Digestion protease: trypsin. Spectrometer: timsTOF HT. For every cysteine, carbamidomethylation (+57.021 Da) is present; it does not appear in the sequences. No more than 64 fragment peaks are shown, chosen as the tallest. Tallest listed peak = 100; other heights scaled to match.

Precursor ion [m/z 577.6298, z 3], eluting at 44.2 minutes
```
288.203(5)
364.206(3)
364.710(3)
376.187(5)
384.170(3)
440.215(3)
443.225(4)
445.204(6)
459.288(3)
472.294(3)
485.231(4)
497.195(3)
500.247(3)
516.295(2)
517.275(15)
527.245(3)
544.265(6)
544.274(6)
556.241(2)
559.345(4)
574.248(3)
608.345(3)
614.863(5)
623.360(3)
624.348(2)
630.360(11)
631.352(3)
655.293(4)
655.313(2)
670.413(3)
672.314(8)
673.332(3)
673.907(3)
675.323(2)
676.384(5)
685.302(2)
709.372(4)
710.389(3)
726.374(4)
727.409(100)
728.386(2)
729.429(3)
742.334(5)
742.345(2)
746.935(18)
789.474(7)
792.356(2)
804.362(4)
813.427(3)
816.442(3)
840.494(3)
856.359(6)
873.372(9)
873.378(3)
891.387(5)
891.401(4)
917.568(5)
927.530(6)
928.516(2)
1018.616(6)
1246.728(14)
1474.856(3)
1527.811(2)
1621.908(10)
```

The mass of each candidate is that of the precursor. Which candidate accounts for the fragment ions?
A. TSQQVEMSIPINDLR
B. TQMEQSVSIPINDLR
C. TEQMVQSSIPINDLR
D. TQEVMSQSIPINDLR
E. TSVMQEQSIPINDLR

A

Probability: 0.99
Ion assignments: 288.20 (y2+); 364.21 (y6++); 440.22 (internal-PIND); 443.23 (internal-SQQV); 445.20 (b4+); 500.25 (y4-NH3+); 517.28 (y4+); 527.25 (b5-NH3+); 544.27 (b5+); 630.36 (y5+); 655.31 (b6-H2O+); 710.39 (y6-NH3+); 727.41 (y6+); 804.36 (b7+); 840.49 (y7+); 873.38 (b8-H2O+); 891.39 (b8+); 927.53 (y8+)